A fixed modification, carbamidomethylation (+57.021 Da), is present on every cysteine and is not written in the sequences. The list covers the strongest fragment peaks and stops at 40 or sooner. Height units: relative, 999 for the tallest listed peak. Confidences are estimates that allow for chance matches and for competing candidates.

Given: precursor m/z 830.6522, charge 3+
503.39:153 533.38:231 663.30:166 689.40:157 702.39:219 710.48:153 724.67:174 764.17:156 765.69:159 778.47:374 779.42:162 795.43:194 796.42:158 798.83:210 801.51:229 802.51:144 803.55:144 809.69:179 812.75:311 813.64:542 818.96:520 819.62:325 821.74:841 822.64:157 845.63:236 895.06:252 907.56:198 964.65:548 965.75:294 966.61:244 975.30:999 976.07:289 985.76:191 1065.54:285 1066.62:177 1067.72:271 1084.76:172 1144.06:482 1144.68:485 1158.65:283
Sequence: CVN[Ammonia-loss]GQCVCDEGYTGEDCSQLR (uncertain, 50%) / CVNGQ[Ammonia-loss]CVCDEGYTGEDCSQLR (outside chance, 25%)
Observed mass: 2488.935 Da
Fragment matches for the first candidate: 503.39 (y4), 778.47 (y6), 907.56 (y7), 964.65 (y8), 1065.54 (y9), 533.38 (y9²⁺), 765.69 (y13²⁺), 845.63 (y14²⁺), 895.06 (y15²⁺), 975.30 (y16²⁺), 1067.72 (y18²⁺), 702.39 (b6), 801.51 (b7), 764.17 (b13²⁺), 1158.65 (b20²⁺), 779.42 (y6 13C), 802.51 (b7 13C), 965.75 (y8 13C), 1066.62 (y9 13C)

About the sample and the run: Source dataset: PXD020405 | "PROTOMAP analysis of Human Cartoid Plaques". Sample from Homo sapiens. Experimental condition: material: carotid atherosclerotic plaque tissue; clinical group: carotid atherosclerosis; method: SDS-PAGE in-gel tryptic digest, label-free LC-MS/MS; fraction: gel band 3. The protein sample was treated with trypsin for digestion. Fragmentation was carried out by CID. Fragment m/z values are accurate only to about 0.5.